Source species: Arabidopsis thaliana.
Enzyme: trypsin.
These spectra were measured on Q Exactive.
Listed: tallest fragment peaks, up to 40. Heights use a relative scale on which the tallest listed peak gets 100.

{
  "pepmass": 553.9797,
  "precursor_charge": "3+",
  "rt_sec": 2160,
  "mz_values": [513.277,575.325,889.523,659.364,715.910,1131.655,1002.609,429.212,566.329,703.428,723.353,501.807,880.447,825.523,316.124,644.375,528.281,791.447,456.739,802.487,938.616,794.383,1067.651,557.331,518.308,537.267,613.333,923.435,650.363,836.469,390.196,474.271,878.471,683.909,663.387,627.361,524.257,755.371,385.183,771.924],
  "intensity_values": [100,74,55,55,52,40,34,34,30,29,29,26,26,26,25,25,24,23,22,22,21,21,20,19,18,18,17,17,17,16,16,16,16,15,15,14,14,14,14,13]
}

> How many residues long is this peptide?
A total of 14 residues.

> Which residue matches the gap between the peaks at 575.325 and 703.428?
That is a gap of 128.103, so it matches lysine (K) (residue mass 128.095).

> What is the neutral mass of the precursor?
That works out to 1658.917 Da: (m/z − 1.00728) × 3.

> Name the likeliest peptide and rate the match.
1. TQLWELSVKPAM(+15.99)LK	99%

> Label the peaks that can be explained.
575.325 [y(5)] | 703.428 [y(6)] | 802.487 [y(7)] | 889.523 [y(8)] | 1002.609 [y(9)] | 501.807 [y(9)^2+] | 1131.655 [y(10)] | 566.329 [y(10)^2+] | 659.364 [y(11)^2+] | 715.910 [y(12)^2+] | 627.361 [b(11)^2+] | 825.523 [y(8)-CH4SO] | 1067.651 [y(10)-CH4SO] | 557.331 [y(10)-H2O^2+] | 650.363 [y(11)-H2O^2+] | 683.909 [y(12)-CH4SO^2+]

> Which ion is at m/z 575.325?
For m/z 575.325, the assignment is y(5): the last 5 residues (PAMLK), charge 1+.

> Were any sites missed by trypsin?
None present.

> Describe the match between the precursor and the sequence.
The calculated m/z is 553.9761, so the error is +6.4 ppm.

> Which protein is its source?
rRNA biogenesis protein RRP5 (RRP5, F4J8K6), residues 1121 to 1134; number of other genes with the same peptide: 4.